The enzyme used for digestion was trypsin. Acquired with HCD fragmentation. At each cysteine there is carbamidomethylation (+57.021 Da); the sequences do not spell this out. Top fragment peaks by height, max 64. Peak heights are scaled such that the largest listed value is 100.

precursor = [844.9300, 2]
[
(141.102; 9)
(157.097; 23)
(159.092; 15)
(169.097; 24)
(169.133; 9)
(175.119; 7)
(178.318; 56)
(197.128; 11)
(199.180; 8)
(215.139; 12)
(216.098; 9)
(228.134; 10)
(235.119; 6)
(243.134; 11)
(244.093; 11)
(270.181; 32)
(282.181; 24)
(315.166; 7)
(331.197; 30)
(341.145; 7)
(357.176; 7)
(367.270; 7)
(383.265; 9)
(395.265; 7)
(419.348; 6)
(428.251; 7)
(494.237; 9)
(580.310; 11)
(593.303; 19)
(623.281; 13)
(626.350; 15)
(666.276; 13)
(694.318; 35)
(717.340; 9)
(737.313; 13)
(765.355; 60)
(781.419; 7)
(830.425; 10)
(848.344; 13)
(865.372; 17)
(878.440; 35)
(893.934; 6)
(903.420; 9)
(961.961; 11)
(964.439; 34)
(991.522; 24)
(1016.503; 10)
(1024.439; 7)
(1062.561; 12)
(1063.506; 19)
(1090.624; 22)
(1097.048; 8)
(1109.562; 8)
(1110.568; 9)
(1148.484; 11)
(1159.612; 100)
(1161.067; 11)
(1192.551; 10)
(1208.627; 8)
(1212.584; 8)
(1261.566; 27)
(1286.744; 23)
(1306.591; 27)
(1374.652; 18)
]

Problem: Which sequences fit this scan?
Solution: [Carbamyl]-ILLNEVVQAGDMTDK (prob. 0.90)

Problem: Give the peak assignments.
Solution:
| m/z | ion |
|---|---|
| 666.28 | y6 |
| 737.31 | y7 |
| 865.37 | y8 |
| 964.44 | y9 |
| 1063.51 | y10 |
| 1192.55 | y11 |
| 1306.59 | y12 |
| 157.10 | b1 |
| 270.18 | b2 |
| 383.27 | b3 |
| 626.35 | b5 |
| 848.34 | y8-NH3 |
| 244.09 | internal AGD |
| 357.18 | internal LNE |

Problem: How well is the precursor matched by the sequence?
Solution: The expected m/z is 844.9298, making the error +0.2 ppm.